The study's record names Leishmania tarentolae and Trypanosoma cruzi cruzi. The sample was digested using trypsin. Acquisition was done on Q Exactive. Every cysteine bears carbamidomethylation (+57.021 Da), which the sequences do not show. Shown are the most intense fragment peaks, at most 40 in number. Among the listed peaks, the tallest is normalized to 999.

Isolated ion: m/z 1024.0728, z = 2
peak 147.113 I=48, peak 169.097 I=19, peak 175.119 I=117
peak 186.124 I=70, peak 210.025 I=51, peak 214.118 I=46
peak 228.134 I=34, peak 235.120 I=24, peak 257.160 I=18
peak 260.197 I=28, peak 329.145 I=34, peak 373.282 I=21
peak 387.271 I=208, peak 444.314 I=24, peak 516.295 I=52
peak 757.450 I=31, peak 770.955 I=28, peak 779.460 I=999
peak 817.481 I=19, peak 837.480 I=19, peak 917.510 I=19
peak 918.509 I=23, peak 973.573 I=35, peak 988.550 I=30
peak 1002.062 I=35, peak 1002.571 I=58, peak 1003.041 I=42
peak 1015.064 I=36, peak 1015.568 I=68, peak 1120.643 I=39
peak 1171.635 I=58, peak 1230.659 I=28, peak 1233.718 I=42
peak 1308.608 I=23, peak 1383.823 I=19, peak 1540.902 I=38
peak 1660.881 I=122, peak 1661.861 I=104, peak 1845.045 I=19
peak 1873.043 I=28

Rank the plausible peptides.
AGVFDPARLFGVTTLDLVR [99%]

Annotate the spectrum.
- 169.097: internal-PA
- 175.119: y1
- 228.134: b3
- 257.160: y2-NH3
- 387.271: y3
- 770.955: y14-NH3++
- 779.460: y14++
- 817.481: y7
- 973.573: y9
- 988.550: y18++
- 1015.064: prec-H2O++
- 1015.568: prec-NH3++
- 1120.643: y10
- 1230.659: b12
- 1233.718: y11
- 1540.902: y14-NH3
- 1660.881: b16
- 1873.043: b18

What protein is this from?
Malate dehydrogenase (C4B63_47g34, A0A2V2V5K2, Trypanosoma cruzi), residues 142 to 160 (shared; other genes: 2).

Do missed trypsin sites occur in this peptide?
1; cleavage was missed after R8.